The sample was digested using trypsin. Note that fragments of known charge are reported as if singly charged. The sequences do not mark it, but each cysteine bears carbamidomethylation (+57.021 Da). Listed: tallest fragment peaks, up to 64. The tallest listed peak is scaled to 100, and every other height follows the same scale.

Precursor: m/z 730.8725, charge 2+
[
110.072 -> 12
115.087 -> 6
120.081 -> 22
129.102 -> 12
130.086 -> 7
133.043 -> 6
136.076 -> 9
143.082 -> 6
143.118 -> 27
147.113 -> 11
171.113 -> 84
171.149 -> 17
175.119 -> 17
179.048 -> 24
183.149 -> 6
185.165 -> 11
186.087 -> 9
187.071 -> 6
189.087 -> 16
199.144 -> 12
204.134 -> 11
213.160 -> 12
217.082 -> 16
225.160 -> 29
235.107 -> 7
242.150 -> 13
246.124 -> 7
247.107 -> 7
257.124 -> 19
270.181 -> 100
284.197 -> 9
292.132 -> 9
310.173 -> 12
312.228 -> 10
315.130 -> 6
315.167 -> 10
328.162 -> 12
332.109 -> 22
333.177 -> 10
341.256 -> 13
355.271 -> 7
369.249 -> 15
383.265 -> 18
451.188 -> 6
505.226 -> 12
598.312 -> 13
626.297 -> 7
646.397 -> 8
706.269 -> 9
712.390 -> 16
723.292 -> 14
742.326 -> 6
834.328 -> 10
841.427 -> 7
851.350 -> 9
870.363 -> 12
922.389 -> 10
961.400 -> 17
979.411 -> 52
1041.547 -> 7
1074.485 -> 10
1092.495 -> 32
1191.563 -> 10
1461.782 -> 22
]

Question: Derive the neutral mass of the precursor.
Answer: Evaluating 2 × (m/z − 1.00728) gives 1459.730 Da.

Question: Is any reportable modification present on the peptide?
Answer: Yes. Modification entry: dioxidation on W9.

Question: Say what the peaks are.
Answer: 147.113 = y1, 204.134 = y2, 333.177 = y3, 505.226 = y5, 723.292 = y6, 851.350 = y7, 922.389 = y8, 979.411 = y9, 1092.495 = y10, 1191.563 = y11, 171.113 = b2, 270.181 = b3, 369.249 = b4, 129.102 = y1-H2O, 130.086 = y1-NH3, 315.167 = y3-H2O, 706.269 = y6-NH3, 834.328 = y7-NH3, 961.400 = y9-H2O, 1074.485 = y10-H2O, 143.118 = a2, 341.256 = a4, 171.149 = internal VV-CO, 185.165 = internal VL-CO, 187.071 = internal EG, 199.144 = internal VV, 213.160 = internal VL, 242.150 = internal LGA, 257.124 = internal GAQ, 312.228 = internal VVL, 383.265 = internal AVVL

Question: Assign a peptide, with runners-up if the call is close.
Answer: VAVVLGAQW(+31.99)GDEGK
Chance of being right: 90%

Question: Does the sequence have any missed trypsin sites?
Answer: It has none.